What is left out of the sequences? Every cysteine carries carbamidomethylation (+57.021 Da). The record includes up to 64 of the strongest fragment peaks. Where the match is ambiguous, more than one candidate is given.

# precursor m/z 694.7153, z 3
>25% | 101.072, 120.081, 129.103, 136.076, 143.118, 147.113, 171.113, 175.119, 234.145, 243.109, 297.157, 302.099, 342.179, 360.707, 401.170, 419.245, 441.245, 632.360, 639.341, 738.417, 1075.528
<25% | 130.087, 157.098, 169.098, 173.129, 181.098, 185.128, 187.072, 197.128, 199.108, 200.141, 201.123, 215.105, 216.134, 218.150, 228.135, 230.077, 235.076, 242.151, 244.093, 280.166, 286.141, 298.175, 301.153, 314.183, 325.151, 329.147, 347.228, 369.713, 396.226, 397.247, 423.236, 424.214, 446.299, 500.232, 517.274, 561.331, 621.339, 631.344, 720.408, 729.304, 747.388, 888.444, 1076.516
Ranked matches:
  QNVVPTVVAVGGDVDADVLSK	0.99
Monoisotopic mass: 2081.1004 Da
Precursor error: +11.3 ppm
Matched intensity: 70%
Bond coverage: 13 of 20
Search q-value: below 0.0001
Peak assignments:
y1: 147.113
y2: 234.145
y3: 347.228
y4: 446.299
y5: 561.331
y6: 632.360
y7: 747.388
y11: 1075.528
b2: 243.109
b3: 342.179
b4: 441.245
b6: 639.341
b7: 738.417
y1-H2O: 129.103
y1-NH3: 130.087
y2-H2O: 216.134
b3-NH3: 325.151
b4-H2O: 423.236
b4-NH3: 424.214
b6-H2O: 621.339
b7-H2O: 720.408
a1: 101.072
a3: 314.183
int(VA-CO): 143.118
int(VG): 157.098
int(VA): 171.113
int(TV-CO): 173.129
int(PT-H2O): 181.098
int(DA): 187.072
int(VP): 197.128
int(PT): 199.108
int(TV): 201.123
int(DV): 215.105
int(AVG): 228.135
int(GGD): 230.077
int(VPT-H2O): 280.166
int(VDA): 286.141
int(VPT): 298.175
int(DAD): 302.099
int(VGGD): 329.147
int(VVPT): 397.247
int(DVDA): 401.170

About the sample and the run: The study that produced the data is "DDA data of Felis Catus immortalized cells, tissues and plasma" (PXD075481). Derived from Felis catus. Recorded for this sample: material: brain tissue; health: healthy. Proteins were proteolysed with trypsin. The peptide ions were fragmented by HCD; the mass spectrometer was Q Exactive HF.